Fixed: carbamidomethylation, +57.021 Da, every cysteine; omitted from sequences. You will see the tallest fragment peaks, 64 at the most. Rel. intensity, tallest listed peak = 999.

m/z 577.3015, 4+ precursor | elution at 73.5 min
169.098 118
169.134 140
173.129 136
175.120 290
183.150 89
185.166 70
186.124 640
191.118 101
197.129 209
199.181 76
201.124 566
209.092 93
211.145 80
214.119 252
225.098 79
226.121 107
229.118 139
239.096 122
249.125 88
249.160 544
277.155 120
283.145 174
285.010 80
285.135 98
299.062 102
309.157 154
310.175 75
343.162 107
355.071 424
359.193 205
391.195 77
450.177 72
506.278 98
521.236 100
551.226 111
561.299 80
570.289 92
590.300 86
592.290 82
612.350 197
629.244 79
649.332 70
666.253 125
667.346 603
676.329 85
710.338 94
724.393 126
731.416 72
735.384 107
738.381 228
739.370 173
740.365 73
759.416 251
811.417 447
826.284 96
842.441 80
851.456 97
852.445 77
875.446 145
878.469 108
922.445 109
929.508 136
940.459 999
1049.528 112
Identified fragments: 359.193 = y3; 570.289 = y5; 667.346 = y6; 738.381 = y7; 851.456 = y8; 735.384 = y14²⁺; 842.441 = y16²⁺; 277.155 = b2; 649.332 = y6-H2O; 811.417 = b15-H2O²⁺; 249.160 = a2; 309.157 = int(PPN); 521.236 = int(PPNPD)
Peptide call: LYFAQTLHIGSSHLAPPNPDK [highly likely]
Molecular formula: C106H160N28O30
Monoisotopic mass: 2305.1855 Da
Bonds covered: 8 of 20
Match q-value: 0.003
Order not shown by the fragments: L1-Y2, F3-Q5, T6-L7, H8-H13, P17-N18, P19-K21

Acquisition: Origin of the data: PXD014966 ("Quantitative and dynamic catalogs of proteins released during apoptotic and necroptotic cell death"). The sample comes from Homo sapiens. Experimental condition: time: 3 h; method: label-free. The proteins underwent trypsin digestion. The peptide ions were fragmented by HCD.